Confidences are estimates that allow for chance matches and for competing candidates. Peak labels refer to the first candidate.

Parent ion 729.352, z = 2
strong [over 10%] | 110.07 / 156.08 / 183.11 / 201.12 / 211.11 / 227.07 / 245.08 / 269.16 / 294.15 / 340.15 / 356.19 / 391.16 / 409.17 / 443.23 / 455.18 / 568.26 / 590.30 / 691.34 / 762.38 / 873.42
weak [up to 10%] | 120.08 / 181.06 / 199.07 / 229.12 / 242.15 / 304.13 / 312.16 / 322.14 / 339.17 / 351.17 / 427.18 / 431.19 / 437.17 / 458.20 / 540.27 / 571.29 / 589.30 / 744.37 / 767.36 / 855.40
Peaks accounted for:
156.08,y1
269.16,y2
356.19,y3
443.23,y4
590.30,y5
691.34,y6
762.38,y7
211.11,b2
340.15,b3
455.18,b4
568.26,b5
767.36,b7
744.37,y7-H2O
873.42,y8-NH3
322.14,b3-H2O
437.17,b4-H2O
183.11,a2
312.16,a3
427.18,a4
540.27,a5
201.12,int(SI)
227.07,int(ED-H2O)
229.12,int(VE)
242.15,int(LQ)
245.08,int(ED)
110.07,immonium H
120.08,immonium F
Sequence: [Gln->pyro-Glu]-QVEDLQATFSSIH
Estimated probability: 99%
PTMs: cyclisation to pyroglutamate on the N-terminus; Theoretical neutral mass: 1456.6834 Da; Explained intensity: 86%; Protein match: Perilipin-3 (PLIN3, O60664); Protein positions: 365-377; Organism: Homo sapiens; Stretches of unproven order: Q1-V2

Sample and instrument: Biological source: Homo sapiens. Fragmentation technique: HCD.